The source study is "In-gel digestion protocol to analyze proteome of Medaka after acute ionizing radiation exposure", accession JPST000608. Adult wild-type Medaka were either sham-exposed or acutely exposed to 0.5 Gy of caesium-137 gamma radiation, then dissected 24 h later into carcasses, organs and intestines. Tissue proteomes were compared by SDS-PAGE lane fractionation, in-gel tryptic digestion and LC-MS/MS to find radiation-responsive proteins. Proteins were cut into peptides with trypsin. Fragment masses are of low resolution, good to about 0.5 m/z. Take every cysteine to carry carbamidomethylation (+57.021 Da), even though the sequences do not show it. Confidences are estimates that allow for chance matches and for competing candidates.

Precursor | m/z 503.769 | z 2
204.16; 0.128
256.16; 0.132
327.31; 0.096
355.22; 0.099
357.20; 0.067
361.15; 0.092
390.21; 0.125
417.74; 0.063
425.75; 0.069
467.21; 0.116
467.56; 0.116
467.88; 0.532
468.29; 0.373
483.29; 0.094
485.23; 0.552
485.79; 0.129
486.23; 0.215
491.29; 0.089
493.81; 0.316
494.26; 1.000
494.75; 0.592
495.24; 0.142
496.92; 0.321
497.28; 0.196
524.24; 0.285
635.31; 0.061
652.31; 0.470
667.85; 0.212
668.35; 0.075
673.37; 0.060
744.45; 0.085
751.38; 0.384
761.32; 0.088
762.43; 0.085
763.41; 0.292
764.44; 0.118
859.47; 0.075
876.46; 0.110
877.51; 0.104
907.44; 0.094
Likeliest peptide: VGVVQYADR - firm, 99%
Molecular formula: C44H71N13O14 | Backbone bonds with an ion: 6 of 8 | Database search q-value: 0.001 | Order not fixed by the main ion series: A7-R9
What each peak is:
204.16; 0.128 "n/a"
256.16; 0.132 "b3"
327.31; 0.096 "n/a"
355.22; 0.099 "b4"
357.20; 0.067 "n/a"
361.15; 0.092 "y3"
390.21; 0.125 "n/a"
417.74; 0.063 "n/a"
425.75; 0.069 "y7²⁺"
467.21; 0.116 "n/a"
467.56; 0.116 "n/a"
467.88; 0.532 "n/a"
468.29; 0.373 "n/a"
483.29; 0.094 "b5"
485.23; 0.552 "n/a"
485.79; 0.129 "n/a"
486.23; 0.215 "n/a"
491.29; 0.089 "n/a"
493.81; 0.316 "n/a"
494.26; 1.000 "n/a"
494.75; 0.592 "prec-H2O²⁺"
495.24; 0.142 "n/a"
496.92; 0.321 "n/a"
497.28; 0.196 "n/a"
524.24; 0.285 "y4"
635.31; 0.061 "y5-NH3"
652.31; 0.470 "y5"
667.85; 0.212 "n/a"
668.35; 0.075 "n/a"
673.37; 0.060 "n/a"
744.45; 0.085 "n/a"
751.38; 0.384 "y6"
761.32; 0.088 "n/a"
762.43; 0.085 "n/a"
763.41; 0.292 "n/a"
764.44; 0.118 "n/a"
859.47; 0.075 "n/a"
876.46; 0.110 "n/a"
877.51; 0.104 "n/a"
907.44; 0.094 "y8"